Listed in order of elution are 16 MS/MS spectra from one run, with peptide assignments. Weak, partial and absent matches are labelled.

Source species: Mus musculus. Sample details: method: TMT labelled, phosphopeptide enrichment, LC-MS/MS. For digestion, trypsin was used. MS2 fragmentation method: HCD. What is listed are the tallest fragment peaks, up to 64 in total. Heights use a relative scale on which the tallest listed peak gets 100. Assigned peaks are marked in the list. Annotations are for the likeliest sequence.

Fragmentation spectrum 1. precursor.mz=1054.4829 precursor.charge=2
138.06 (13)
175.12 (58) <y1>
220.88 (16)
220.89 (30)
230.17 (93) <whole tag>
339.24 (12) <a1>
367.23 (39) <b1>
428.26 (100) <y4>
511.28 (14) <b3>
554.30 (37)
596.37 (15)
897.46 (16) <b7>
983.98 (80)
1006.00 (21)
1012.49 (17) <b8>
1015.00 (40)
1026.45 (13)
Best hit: [TMT6plex]-HGSLSADDSTPDTS[Phospho]PGVR (confidence 70%); alternatively [TMT6plex]-HGSLSADDS[Phospho]TPDTSPGVR (confidence 5%); alternatively [TMT6plex]-HGSLSADDSTPDT[Phospho]SPGVR (confidence 5%); alternatively [TMT6plex]-HGSLSADDST[Phospho]PDTSPGVR (confidence 5%)
Too few site-determining ions to place the modification firmly.
Protein: C2 calcium-dependent domain-containing protein 4C (C2cd4c, Q5HZI2)

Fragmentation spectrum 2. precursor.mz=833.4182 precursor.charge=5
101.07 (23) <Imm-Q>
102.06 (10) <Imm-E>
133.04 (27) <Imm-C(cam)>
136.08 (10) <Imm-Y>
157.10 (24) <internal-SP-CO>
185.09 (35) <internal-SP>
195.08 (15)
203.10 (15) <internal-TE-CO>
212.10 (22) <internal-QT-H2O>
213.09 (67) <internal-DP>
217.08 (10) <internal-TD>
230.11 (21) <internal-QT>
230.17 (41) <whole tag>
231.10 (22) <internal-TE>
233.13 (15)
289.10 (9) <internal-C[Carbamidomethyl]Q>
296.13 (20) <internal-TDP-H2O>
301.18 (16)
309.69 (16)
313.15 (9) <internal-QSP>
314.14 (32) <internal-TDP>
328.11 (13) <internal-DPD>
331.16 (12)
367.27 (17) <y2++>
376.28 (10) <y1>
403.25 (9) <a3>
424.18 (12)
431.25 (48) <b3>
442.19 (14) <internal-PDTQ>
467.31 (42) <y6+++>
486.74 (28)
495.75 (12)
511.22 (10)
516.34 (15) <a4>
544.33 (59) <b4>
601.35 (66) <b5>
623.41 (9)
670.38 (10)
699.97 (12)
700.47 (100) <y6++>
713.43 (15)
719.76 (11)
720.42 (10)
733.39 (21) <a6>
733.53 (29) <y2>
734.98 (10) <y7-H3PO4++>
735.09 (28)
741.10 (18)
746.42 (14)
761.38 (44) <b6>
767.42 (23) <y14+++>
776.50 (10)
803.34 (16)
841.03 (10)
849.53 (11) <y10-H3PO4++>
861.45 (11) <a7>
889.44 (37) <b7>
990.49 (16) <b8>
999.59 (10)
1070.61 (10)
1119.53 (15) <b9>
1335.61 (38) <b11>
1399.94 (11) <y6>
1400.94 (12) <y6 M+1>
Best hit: [TMT6plex]-GGSLGC[Carbamidomethyl]QTETDPDTQSPPYM[Oxidation]GATS[Phospho]PPK[TMT6plex]DK[TMT6plex]K[TMT6plex] (confidence 80%)

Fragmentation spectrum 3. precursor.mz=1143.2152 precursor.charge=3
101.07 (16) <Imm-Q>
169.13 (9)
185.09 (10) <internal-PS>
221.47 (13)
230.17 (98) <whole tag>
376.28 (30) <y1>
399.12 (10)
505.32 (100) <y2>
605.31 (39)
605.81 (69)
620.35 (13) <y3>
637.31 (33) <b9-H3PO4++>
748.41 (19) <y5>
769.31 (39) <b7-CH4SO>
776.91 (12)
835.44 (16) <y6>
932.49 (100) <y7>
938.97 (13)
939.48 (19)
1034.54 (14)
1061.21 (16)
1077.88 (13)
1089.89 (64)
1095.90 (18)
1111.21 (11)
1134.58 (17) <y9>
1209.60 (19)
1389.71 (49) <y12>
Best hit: [Acetyl]-M[Oxidation]EEGGRDK[TMT6plex]T[Phospho]PVQSQQPSATTPSGADEK[TMT6plex] (confidence 85%)
Mass error: +6.5 ppm
Explained intensity: 61%
Protein: 26S proteasome non-ATPase regulatory subunit 2 (Psmd2, Q8VDM4)

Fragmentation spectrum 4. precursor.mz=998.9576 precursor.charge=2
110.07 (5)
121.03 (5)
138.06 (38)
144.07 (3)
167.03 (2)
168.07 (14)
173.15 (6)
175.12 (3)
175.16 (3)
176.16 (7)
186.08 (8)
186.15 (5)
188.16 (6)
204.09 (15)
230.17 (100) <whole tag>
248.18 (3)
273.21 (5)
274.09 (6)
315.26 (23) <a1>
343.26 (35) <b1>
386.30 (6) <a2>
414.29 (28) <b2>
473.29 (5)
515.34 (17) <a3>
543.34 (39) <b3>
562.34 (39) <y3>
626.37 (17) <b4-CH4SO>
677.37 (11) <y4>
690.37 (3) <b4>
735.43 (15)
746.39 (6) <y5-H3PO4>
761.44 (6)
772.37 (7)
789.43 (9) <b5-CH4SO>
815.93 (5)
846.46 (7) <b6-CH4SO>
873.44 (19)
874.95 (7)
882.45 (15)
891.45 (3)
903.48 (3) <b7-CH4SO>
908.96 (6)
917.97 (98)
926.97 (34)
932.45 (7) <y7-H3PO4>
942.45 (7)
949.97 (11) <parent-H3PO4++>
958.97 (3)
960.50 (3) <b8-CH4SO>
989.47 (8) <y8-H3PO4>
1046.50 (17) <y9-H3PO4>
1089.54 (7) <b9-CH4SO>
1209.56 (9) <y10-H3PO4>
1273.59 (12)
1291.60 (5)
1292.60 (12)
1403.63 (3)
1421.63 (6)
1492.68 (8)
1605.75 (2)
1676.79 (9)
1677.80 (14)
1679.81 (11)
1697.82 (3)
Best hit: [TMT6plex]-LAEM[Oxidation]YGGGES[Phospho]DK[TMT6plex]DA (confidence 99%)
Mass error: +5.2 ppm
Explained intensity: 47%
Protein: Cadherin-10 (Cdh10, P70408)

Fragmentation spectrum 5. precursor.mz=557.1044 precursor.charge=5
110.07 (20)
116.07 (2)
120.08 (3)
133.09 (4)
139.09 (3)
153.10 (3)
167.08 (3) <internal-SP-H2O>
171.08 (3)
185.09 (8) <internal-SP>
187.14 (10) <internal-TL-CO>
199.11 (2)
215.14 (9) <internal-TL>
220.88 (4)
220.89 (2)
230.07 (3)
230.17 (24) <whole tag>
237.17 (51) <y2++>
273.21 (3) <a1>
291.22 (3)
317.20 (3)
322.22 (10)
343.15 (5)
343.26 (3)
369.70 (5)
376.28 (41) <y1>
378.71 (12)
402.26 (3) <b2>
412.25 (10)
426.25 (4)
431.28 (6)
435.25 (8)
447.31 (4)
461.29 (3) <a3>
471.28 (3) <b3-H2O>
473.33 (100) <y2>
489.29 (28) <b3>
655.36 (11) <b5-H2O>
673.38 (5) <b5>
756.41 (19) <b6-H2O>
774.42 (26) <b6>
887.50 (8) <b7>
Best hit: [TMT6plex]-ATSPSTLVSTGPSSRS[Phospho]PATTLPK[TMT6plex] (confidence 40%); alternatively [TMT6plex]-ATSPSTLVSTGPSSRSPAT[Phospho]TLPK[TMT6plex] (confidence 10%); alternatively [TMT6plex]-ATSPSTLVS[Phospho]TGPSSRSPATTLPK[TMT6plex] (confidence 10%); alternatively [TMT6plex]-ATSPSTLVSTGPSS[Phospho]RSPATTLPK[TMT6plex] (confidence 10%)
Too few site-determining ions to place the modification firmly.

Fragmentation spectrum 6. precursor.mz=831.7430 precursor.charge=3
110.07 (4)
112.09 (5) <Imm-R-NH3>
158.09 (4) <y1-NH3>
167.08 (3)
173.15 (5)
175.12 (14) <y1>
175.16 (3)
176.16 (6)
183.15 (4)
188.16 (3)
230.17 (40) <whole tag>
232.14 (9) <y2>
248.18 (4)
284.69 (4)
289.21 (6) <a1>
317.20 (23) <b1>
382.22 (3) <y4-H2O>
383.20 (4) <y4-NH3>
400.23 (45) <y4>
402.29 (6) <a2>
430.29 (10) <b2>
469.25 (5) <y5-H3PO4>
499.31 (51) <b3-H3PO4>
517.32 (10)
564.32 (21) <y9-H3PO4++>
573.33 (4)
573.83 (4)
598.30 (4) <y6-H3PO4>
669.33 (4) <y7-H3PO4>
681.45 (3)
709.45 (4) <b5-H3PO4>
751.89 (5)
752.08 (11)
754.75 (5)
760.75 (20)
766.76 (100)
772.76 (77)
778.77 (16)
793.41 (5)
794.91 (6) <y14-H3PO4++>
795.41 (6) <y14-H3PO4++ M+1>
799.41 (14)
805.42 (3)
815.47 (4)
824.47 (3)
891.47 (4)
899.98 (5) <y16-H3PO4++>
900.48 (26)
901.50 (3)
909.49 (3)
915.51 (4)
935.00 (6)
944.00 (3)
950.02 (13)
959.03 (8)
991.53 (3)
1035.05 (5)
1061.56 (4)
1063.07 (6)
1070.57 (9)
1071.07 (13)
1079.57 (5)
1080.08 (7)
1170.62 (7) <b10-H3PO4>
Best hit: [TMT6plex]-SLS[Phospho]PLSGTTDTK[TMT6plex]AES[Phospho]PAGR (confidence 98%)
Mass error: +4.2 ppm
Explained intensity: 39%
Protein: Apoptotic chromatin condensation inducer in the nucleus (Acin1, Q9JIX8)

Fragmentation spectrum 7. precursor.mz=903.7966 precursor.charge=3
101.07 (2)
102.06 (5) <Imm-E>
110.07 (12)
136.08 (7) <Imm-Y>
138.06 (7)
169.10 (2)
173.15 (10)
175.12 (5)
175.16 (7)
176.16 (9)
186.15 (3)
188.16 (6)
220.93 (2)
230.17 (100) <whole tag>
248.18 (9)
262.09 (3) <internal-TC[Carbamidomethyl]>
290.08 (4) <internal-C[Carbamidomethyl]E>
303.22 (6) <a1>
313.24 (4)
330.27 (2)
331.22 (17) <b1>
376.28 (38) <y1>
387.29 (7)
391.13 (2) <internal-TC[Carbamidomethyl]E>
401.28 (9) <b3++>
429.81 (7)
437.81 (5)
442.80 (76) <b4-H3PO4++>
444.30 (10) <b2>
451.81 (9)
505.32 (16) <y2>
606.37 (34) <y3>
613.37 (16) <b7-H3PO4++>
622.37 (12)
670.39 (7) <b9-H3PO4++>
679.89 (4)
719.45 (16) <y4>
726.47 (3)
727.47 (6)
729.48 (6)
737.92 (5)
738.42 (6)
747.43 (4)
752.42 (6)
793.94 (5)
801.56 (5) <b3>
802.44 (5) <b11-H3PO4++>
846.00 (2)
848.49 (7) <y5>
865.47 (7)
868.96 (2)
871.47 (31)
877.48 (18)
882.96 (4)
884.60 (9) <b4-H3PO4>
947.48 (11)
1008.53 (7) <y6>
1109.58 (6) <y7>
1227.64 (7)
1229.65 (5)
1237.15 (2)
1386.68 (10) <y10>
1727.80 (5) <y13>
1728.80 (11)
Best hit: [TMT6plex]-TIK[TMT6plex]T[Phospho]PEDGGYTC[Carbamidomethyl]EITEK[TMT6plex] (confidence 99%)
Mass error: +3.4 ppm
Explained intensity: 61%
Protein: Microtubule-associated protein 1B (Map1b, P14873)

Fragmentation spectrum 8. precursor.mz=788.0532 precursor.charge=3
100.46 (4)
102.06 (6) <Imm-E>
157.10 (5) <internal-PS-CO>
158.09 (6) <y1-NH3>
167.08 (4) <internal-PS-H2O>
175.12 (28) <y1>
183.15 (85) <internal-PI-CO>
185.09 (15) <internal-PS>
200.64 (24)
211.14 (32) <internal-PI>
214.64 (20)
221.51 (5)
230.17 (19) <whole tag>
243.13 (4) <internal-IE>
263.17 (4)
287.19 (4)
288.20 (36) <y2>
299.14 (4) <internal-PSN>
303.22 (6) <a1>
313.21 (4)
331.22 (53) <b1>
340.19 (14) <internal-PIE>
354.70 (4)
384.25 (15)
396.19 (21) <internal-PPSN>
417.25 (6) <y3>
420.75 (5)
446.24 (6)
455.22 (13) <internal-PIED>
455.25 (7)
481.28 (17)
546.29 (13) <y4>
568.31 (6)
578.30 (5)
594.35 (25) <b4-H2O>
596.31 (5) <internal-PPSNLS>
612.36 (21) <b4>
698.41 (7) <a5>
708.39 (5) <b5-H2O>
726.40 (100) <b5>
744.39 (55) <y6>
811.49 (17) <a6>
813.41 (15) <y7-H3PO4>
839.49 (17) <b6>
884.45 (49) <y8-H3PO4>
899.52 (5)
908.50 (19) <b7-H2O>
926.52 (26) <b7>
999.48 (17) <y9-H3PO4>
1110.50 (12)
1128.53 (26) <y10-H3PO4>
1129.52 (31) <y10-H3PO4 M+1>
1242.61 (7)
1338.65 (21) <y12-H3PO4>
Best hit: [TMT6plex]-TPPSNLSPIEDAS[Phospho]PTEELR (confidence 99%)
Mass error: +3.1 ppm
Explained intensity: 84%

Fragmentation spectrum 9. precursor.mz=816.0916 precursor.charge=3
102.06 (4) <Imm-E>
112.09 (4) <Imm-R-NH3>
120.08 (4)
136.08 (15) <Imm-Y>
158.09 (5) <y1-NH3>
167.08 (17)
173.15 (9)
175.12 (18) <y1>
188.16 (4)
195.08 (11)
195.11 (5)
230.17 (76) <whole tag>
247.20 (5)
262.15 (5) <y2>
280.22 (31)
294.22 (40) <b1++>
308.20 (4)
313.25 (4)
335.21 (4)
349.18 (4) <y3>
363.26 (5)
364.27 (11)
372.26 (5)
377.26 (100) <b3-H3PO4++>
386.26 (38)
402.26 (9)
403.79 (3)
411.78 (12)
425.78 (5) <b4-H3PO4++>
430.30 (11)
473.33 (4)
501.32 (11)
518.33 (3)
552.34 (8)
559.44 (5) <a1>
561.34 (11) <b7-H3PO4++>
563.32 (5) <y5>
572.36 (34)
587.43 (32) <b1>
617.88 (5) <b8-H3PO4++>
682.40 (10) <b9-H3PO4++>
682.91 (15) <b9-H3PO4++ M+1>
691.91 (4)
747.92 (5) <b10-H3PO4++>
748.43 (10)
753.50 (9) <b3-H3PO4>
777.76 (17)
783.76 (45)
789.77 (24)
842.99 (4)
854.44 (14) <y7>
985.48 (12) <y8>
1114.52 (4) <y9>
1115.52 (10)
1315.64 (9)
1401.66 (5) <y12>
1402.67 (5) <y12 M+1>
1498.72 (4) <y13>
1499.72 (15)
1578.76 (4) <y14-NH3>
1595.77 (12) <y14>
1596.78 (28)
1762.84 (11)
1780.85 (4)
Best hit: [TMT6plex]-K[TMT6plex]PS[Phospho]PPSSLEMYQTLSSR (confidence 99%)
Mass error: +6.1 ppm
Explained intensity: 50%
Protein: Stromal interaction molecule 2 (Stim2, P83093)

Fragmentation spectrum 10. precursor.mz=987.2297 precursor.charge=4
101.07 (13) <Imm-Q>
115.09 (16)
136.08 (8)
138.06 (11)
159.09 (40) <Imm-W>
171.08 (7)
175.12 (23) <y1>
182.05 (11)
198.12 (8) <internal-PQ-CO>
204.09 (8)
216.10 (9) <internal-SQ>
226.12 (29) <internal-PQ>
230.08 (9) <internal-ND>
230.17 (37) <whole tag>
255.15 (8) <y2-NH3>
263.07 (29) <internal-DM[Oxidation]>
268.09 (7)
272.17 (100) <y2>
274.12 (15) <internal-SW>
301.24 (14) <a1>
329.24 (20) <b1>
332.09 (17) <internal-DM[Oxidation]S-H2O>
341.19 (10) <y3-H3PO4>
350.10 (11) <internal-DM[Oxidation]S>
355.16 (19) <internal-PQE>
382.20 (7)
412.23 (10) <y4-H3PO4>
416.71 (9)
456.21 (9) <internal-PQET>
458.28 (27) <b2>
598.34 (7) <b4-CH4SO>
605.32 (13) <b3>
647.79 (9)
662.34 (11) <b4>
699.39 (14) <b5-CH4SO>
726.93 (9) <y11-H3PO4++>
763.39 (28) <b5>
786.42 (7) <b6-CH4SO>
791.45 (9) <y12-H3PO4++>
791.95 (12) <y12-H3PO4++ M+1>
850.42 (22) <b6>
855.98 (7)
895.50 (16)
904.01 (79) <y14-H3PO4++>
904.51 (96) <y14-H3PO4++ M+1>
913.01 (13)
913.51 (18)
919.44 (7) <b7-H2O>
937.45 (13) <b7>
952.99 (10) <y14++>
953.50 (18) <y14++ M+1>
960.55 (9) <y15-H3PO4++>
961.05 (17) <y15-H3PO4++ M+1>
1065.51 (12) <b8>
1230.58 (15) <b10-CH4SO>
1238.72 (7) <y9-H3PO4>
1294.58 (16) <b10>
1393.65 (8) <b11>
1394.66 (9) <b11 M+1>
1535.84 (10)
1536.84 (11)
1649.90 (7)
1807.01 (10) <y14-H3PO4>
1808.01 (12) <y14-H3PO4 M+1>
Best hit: [TMT6plex]-VEM[Oxidation]GTSSQNDVDM[Oxidation]SWIPQETLNQINK[TMT6plex]AS[Phospho]PR (confidence 99%)
Mass error: +5.2 ppm
Explained intensity: 84%
Protein: Translocon-associated protein subunit alpha (Ssr1, Q9CY50)

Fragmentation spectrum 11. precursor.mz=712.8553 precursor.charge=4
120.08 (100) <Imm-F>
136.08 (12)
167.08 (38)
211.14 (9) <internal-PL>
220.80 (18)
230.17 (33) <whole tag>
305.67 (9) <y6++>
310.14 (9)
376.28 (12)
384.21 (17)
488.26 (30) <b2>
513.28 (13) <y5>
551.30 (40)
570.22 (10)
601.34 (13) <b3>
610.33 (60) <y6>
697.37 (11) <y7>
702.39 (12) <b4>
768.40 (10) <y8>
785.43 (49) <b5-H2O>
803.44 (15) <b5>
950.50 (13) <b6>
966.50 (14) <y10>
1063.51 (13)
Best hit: [TMT6plex]-EEITTFIDETPLPS[Phospho]PTASPGPSPR (confidence 60%); alternatively [TMT6plex]-EEITTFIDET[Phospho]PLPSPTASPGPSPR (confidence 30%)
Too few site-determining ions to place the modification firmly.
Protein: Probable G-protein coupled receptor 162 (Gpr162, Q3UN16)

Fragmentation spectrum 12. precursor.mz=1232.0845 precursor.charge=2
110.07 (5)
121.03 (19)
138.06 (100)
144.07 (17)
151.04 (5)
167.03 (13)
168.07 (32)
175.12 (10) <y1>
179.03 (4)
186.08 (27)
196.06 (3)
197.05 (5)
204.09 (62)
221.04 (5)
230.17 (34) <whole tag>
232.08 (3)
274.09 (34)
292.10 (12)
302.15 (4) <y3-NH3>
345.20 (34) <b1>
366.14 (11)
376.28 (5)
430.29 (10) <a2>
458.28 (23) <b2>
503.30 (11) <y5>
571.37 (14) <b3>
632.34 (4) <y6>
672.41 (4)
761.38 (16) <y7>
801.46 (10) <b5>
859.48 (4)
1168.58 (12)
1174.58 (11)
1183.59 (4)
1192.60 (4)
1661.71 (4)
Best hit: [TMT6plex]-DLLTEGQS[Phospho]FSSLDEEALGSR (confidence 30%); alternatively [TMT6plex]-DLLTEGQSFS[Phospho]SLDEEALGSR (confidence 30%); alternatively [TMT6plex]-DLLTEGQSFSS[Phospho]LDEEALGSR (confidence 30%)
Too few site-determining ions to place the modification firmly.
Protein: Phosphatidylinositol 4-phosphate 5-kinase type-1 beta (Pip5k1b, P70181)

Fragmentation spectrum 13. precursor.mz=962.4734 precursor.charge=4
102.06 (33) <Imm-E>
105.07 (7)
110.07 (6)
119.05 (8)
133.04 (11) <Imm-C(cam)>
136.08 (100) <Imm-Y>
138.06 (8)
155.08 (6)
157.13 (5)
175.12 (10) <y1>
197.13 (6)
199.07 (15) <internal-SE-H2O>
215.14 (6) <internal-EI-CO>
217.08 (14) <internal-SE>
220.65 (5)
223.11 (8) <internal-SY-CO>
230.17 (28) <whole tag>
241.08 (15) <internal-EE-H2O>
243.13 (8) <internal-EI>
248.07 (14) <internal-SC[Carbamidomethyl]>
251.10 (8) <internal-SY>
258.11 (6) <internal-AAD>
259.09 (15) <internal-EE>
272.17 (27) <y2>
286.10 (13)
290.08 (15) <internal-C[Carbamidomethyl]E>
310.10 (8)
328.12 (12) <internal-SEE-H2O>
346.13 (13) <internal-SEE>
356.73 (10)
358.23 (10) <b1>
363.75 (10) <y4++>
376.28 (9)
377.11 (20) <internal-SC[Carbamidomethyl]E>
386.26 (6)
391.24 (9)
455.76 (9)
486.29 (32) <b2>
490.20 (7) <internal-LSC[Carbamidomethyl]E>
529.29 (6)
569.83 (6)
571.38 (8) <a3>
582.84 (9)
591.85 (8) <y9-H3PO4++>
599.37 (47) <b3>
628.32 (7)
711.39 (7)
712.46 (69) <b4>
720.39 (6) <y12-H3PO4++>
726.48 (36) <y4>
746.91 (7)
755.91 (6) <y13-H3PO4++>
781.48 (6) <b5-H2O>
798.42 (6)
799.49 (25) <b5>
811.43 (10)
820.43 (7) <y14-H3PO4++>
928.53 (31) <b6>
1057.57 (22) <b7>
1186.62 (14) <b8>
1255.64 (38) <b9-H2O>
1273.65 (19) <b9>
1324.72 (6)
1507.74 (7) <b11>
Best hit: [TMT6plex]-QQLLSEEESYALSC[Carbamidomethyl]EIEAAADANTTS[Phospho]PK[TMT6plex]PR (confidence 80%); alternatively [TMT6plex]-QQLLSEEESYALSC[Carbamidomethyl]EIEAAADANTT[Phospho]SPK[TMT6plex]PR (confidence 10%); alternatively [TMT6plex]-QQLLSEEESYALSC[Carbamidomethyl]EIEAAADANT[Phospho]TSPK[TMT6plex]PR (confidence 10%)
Too few site-determining ions to place the modification firmly.
Protein: Ral guanine nucleotide dissociation stimulator-like 1 (Rgl1, Q60695)

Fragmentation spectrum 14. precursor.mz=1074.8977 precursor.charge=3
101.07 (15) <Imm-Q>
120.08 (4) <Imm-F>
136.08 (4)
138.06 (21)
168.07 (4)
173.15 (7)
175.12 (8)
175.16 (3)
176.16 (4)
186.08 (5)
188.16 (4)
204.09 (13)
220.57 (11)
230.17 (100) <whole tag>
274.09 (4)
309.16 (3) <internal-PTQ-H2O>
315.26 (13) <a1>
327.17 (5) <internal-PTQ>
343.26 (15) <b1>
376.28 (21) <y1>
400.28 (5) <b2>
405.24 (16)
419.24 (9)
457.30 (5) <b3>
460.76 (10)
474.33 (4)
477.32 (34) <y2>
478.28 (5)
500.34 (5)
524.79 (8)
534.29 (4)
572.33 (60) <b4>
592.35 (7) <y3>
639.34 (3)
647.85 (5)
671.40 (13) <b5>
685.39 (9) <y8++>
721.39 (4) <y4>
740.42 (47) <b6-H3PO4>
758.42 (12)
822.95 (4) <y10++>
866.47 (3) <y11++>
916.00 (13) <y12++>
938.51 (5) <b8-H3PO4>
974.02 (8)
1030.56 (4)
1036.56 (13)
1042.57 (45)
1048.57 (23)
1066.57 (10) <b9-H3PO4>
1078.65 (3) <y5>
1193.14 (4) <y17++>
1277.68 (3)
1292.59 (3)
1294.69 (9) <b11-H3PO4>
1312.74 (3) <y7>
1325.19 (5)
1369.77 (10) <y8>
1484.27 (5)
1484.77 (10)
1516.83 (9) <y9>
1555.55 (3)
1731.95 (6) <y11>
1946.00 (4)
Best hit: [TMT6plex]-LGGDVS[Phospho]PTQIDVSQFGSFK[TMT6plex]EDTK[TMT6plex] (confidence 80%); alternatively [TMT6plex]-LGGDVSPT[Phospho]QIDVSQFGSFK[TMT6plex]EDTK[TMT6plex] (confidence 15%)
Too few site-determining ions to place the modification firmly.
Protein: Microtubule-associated protein 1B (Map1b, P14873)

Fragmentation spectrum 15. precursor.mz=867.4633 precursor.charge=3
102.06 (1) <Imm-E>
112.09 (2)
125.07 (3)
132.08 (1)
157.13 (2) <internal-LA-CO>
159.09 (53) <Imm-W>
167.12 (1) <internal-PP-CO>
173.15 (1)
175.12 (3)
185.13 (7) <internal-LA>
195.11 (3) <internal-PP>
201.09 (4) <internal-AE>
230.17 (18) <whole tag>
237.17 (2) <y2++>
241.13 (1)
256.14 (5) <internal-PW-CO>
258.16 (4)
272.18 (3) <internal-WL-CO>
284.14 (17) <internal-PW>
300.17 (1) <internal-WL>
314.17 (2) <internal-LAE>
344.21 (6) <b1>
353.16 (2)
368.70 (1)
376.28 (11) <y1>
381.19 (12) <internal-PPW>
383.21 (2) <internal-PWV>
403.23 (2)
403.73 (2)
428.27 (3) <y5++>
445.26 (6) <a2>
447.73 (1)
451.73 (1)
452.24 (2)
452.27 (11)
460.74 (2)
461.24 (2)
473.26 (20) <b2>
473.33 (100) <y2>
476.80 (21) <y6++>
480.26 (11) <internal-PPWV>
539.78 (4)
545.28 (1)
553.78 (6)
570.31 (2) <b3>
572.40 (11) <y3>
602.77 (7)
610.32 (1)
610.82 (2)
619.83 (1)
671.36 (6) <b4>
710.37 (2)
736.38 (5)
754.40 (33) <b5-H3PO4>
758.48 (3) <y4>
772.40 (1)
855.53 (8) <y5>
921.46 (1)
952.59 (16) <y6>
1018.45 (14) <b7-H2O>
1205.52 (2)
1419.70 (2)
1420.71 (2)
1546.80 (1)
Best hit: [TMT6plex]-NEPTT[Phospho]PSWLAEIPPWVPK[TMT6plex] (confidence 70%); alternatively [TMT6plex]-NEPTTPS[Phospho]WLAEIPPWVPK[TMT6plex] (confidence 25%)
Too few site-determining ions to place the modification firmly.
Protein: Microtubule-associated protein 1A (Map1a, Q9QYR6)

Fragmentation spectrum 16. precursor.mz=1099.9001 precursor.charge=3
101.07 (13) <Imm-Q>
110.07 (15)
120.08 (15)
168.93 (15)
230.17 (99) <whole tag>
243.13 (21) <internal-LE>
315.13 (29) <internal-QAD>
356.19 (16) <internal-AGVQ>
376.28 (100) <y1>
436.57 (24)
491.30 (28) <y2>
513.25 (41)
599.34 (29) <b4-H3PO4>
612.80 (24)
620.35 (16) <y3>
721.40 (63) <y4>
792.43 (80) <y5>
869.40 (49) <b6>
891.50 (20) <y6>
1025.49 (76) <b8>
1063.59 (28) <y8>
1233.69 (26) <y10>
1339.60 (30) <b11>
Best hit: [TMT6plex]-SNS[Phospho]VTAGVQADLELEGLAGLATVATEDK[TMT6plex] (confidence 45%); alternatively [TMT6plex]-S[Phospho]NSVTAGVQADLELEGLAGLATVATEDK[TMT6plex] (confidence 25%); alternatively [TMT6plex]-SNSVT[Phospho]AGVQADLELEGLAGLATVATEDK[TMT6plex] (confidence 15%)
Too few site-determining ions to place the modification firmly.
Protein: Disks large-associated protein 3 (Dlgap3, Q6PFD5)